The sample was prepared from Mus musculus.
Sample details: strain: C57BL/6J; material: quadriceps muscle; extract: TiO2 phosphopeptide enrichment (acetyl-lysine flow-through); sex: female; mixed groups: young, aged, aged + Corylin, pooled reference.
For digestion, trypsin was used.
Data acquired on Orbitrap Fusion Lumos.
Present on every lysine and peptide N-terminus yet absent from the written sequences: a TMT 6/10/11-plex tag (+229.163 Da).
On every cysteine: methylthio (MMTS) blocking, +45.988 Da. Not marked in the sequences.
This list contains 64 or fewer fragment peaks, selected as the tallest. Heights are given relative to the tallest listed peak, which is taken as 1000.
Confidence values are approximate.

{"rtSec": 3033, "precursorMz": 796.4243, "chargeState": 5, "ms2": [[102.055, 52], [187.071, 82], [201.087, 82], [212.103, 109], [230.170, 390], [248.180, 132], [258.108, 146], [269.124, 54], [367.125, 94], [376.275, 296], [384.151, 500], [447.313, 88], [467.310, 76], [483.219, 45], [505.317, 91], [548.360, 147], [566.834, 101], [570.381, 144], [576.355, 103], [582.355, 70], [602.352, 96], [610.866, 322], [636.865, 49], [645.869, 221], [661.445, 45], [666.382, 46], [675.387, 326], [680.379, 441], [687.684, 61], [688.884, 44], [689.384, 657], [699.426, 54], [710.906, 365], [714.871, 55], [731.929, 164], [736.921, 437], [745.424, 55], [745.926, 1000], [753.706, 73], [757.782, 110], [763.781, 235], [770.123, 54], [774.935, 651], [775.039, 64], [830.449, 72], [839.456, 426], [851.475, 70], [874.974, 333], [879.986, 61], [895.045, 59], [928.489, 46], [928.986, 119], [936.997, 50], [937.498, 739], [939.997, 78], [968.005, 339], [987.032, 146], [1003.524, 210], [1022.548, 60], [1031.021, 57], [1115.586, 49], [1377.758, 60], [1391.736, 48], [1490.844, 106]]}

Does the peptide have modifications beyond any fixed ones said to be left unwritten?
No, none to report.

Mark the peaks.
- imm(E), 102.055
- int GE, 187.071
- int EA, 201.087
- int PN, 212.103
- intact tag, 230.170
- int AGE, 258.108
- int PNG, 269.124
- y1, 376.275
- int PNGD, 384.151
- y4++, 467.310
- int PNGDV, 483.219
- y2, 505.317
- b6++, 566.834
- y3, 576.355
- y6++, 582.355
- b7++, 602.352
- y7++, 610.866
- b8-H2O++, 636.865
- b8++, 645.869
- y8-H2O++, 666.382
- y8++, 675.387
- b9-H2O++, 680.379
- b9++, 689.384
- y9++, 710.906
- b10-H2O++, 736.921
- b10++, 745.926
- y11++, 774.935
- y12-H2O++, 830.449
- y12++, 839.456
- b12++, 851.475
- y13++, 874.974
- b13++, 879.986
- b14-H2O++, 928.489
- b14-NH3++, 928.986
- b14++, 937.498
- y15++, 968.005
- b15++, 987.032
- y16++, 1003.524
- b16++, 1022.548
- b18++, 1115.586
- b9, 1377.758
- b10, 1490.844

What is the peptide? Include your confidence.
1. VTKSEEASSLPNGDVAGEAEGAAEGTEKAEK 0.99

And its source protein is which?
SH3 domain-binding glutamic acid-rich protein (Sh3bgr, Q9WUZ7), residues 105 to 135.